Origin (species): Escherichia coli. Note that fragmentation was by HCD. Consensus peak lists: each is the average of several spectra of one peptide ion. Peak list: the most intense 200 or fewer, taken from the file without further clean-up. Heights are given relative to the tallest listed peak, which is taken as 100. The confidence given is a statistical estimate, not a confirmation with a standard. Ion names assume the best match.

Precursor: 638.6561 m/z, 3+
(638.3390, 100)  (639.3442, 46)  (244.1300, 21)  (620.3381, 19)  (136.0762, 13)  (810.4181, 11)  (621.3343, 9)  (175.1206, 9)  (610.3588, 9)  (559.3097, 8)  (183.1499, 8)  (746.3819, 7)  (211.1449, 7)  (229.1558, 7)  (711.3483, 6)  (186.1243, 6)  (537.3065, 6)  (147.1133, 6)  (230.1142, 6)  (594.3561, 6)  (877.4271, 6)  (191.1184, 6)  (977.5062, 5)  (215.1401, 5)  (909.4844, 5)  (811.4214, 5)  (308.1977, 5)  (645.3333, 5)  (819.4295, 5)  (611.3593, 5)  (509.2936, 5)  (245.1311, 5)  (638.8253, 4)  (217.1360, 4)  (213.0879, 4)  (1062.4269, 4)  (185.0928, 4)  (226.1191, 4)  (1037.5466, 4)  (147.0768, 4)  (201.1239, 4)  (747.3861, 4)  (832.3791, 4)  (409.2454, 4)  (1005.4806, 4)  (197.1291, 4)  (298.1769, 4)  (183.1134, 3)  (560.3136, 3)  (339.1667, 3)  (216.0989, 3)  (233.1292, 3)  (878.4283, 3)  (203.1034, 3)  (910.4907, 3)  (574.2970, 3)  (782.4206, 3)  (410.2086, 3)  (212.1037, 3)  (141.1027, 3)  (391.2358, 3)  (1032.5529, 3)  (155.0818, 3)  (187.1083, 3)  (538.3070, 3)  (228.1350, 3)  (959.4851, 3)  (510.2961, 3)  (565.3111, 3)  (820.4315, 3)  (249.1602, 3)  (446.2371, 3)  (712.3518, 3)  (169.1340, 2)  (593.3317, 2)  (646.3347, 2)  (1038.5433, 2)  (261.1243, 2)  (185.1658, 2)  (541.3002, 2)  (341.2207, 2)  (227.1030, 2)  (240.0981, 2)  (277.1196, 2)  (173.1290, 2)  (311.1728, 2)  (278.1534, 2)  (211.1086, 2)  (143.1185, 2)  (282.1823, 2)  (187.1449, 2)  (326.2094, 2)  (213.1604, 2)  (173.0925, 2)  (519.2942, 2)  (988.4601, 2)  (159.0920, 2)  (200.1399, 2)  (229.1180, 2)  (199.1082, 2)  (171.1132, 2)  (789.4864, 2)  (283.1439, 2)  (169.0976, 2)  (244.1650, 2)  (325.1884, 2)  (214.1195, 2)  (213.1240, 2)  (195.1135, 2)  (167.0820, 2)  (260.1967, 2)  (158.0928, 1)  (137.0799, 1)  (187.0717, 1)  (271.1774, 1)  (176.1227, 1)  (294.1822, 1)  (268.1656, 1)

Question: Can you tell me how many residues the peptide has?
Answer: Its length is 16 residues.

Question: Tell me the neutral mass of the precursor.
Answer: The value is 1912.946 Da, the product of (m/z − 1.00728) and 3.

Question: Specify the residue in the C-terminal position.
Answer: That is arginine (R).

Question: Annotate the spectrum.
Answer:
175.12  y1 +R
446.24  y4 +AAE
574.30  y5 +Q
645.33  y6 +A
746.38  y7 +T
877.43  y8 +M
1005.48  y9 +Q
711.35  b5
810.42  b6 +V
909.48  b7 +V
1037.55  b8 +Q
158.09  y1-NH3
988.46  y9-NH3
782.42  a6
136.08  imm Y
137.08  imm Y isotope
176.12  y1 isotope
646.33  y6 isotope
712.35  b5 isotope
747.39  y7 isotope
811.42  b6 isotope
878.43  y8 isotope
910.49  b7 isotope
1038.54  b8 isotope

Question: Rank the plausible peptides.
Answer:
1. DRLYYVVQMTAQAAER	98%

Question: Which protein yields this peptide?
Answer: Protein phosphatase CheZ (cheZ, P0A9H9), residues 53 to 68.

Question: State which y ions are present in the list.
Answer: y1, y4, y5, y6, y7, y8 and y9.